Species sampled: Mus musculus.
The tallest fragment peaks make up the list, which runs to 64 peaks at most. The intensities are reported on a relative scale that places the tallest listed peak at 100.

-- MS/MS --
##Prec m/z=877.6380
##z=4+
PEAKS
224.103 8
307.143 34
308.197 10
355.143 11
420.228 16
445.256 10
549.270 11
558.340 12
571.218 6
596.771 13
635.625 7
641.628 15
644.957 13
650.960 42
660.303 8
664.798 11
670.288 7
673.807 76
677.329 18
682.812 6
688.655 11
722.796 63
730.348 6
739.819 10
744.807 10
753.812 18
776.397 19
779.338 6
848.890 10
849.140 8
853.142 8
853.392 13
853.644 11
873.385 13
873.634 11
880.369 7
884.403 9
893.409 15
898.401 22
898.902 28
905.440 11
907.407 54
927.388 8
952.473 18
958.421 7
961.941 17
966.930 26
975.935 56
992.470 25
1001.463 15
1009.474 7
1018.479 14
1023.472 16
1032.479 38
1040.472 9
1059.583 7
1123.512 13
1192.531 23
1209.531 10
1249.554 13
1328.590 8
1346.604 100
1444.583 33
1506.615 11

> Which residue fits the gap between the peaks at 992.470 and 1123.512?
They sit 131.042 apart, and that matches methionine (M) (residue mass 131.040).

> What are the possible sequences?
ESEKENYLSEHC(+57.02)PPLHIPGS(+79.97)MSEVQELC(+57.02)K [95%]

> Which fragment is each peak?
307.14 y2; 308.20 internal PPL; 355.14 internal C(+57.02)PP; 420.23 y3; 445.26 internal PPLH; 549.27 y4; 558.34 internal PPLHI; 635.63 y16(3+); 650.96 b16(3+); 660.30 y5-NH3; 664.80 b11-H2O(2+); 677.33 y5; 688.66 b17(3+); 722.80 y12(2+); 730.35 y13-H3PO4(2+); 744.81 b12-H2O(2+); 753.81 b12(2+); 776.40 y6; 779.34 y13(2+); 853.14 precursor-H3PO4(4+); 853.39 precursor-H3PO4(4+) iso1; 853.64 precursor-H3PO4(4+) iso2; 873.39 precursor-NH3(4+); 873.63 precursor-NH3(4+) iso1; 880.37 b7; 898.40 b15-H2O(2+); 898.90 b15-NH3(2+); 905.44 y7; 907.41 b15(2+); 952.47 y17-H3PO4(2+); 966.93 b16-H2O(2+); 975.94 b16(2+); 992.47 y8; 1001.46 y17(2+); 1023.47 b17-H2O(2+); 1032.48 b17(2+); 1123.51 y9; 1209.53 b10; 1249.55 y11-H3PO4; 1444.58 y12; 1506.62 b12

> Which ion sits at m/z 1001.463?
The peak at m/z 1001.463 is the ion y17(2+), which here means the last 17 residues (PPLHIPGSMSEVQELCK), charge 2+.

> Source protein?
Troponin I, fast skeletal muscle (Tnni2, P13412), residues 38 to 66.